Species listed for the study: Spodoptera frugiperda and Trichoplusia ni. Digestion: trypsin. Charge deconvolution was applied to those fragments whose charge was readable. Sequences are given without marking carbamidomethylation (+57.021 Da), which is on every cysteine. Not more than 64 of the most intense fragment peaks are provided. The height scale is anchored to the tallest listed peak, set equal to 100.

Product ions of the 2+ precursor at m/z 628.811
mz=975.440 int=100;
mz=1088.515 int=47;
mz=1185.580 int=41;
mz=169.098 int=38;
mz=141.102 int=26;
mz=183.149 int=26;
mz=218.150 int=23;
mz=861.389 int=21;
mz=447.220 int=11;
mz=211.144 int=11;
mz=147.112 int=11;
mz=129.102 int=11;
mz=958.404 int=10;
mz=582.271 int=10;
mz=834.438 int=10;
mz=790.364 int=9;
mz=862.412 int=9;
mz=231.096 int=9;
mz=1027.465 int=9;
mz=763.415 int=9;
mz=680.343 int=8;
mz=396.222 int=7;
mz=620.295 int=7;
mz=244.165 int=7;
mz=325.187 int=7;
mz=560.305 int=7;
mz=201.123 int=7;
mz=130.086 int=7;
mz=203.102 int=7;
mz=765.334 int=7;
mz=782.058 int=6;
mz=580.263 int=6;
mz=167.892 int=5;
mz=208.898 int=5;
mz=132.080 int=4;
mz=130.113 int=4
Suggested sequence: APINAN(+0.98)DINDAK
Reliability: 95%
Mods: deamidation on N6
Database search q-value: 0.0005
Order not shown by the fragments: N6-D7, N9-D10
Fragment matches:
mz=975.440 int=100 (y9);
mz=1088.515 int=47 (y10);
mz=1185.580 int=41 (y11);
mz=169.098 int=38 (b2);
mz=141.102 int=26 (a2);
mz=183.149 int=26 (PI-CO internal);
mz=218.150 int=23 (y2);
mz=861.389 int=21 (y8);
mz=447.220 int=11 (y4);
mz=211.144 int=11 (PI internal);
mz=147.112 int=11 (y1);
mz=129.102 int=11 (y1-H2O);
mz=958.404 int=10 (y9-NH3);
mz=582.271 int=10 (unknown);
mz=834.438 int=10 (unknown);
mz=790.364 int=9 (y7);
mz=862.412 int=9 (unknown);
mz=231.096 int=9 (unknown);
mz=1027.465 int=9 (unknown);
mz=763.415 int=9 (unknown);
mz=680.343 int=8 (unknown);
mz=396.222 int=7 (b4);
mz=620.295 int=7 (p-NH3^2+);
mz=244.165 int=7 (unknown);
mz=325.187 int=7 (PIN internal);
mz=560.305 int=7 (y5);
mz=201.123 int=7 (y2-NH3);
mz=130.086 int=7 (y1-NH3);
mz=203.102 int=7 (unknown);
mz=765.334 int=7 (unknown);
mz=782.058 int=6 (unknown);
mz=580.263 int=6 (unknown);
mz=167.892 int=5 (unknown);
mz=208.898 int=5 (unknown);
mz=132.080 int=4 (unknown);
mz=130.113 int=4 (unknown)